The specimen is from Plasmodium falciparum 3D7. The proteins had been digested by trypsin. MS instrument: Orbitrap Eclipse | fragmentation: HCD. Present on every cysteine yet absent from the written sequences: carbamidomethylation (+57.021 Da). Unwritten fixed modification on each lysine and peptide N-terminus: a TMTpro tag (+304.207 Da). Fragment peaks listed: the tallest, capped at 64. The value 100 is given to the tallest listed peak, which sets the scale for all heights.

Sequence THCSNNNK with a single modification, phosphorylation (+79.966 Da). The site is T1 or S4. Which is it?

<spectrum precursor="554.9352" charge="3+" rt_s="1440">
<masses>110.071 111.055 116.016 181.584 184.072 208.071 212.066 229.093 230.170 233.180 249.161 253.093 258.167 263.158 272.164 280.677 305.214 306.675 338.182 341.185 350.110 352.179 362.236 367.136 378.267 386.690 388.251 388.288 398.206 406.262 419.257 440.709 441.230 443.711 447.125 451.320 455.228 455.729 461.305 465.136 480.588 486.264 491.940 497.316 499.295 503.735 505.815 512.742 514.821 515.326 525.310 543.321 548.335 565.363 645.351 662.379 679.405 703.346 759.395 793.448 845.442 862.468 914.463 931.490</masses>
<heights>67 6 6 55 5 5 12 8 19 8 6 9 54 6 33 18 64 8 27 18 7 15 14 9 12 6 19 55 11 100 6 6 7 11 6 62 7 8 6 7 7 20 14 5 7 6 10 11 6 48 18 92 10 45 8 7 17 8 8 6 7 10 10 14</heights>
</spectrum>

A fit to b2^2 at 272.164, b1 at 406.262 and b2 at 543.321 is obtained with S4 and not with T1. Result: site S4, THCS[Phospho]NNNK.

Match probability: 99%
Labelled peaks: {"H immonium": 110.071, "int. NN": 229.093, "b2-H2O^2": 263.158, "b2^2": 272.164, "tag ion": 305.214, "b3^2": 352.179, "a1": 378.267, "b4-H3PO4^2": 386.690, "b1": 406.262, "b5-H3PO4^2": 443.711, "y1": 451.320, "a2": 515.326, "b2-H2O": 525.310, "b2": 543.321, "y2-NH3": 548.335, "y2": 565.363, "y3-NH3": 662.379, "y3": 679.405, "b3": 703.346, "y4": 793.448, "y5-H3PO4": 862.468}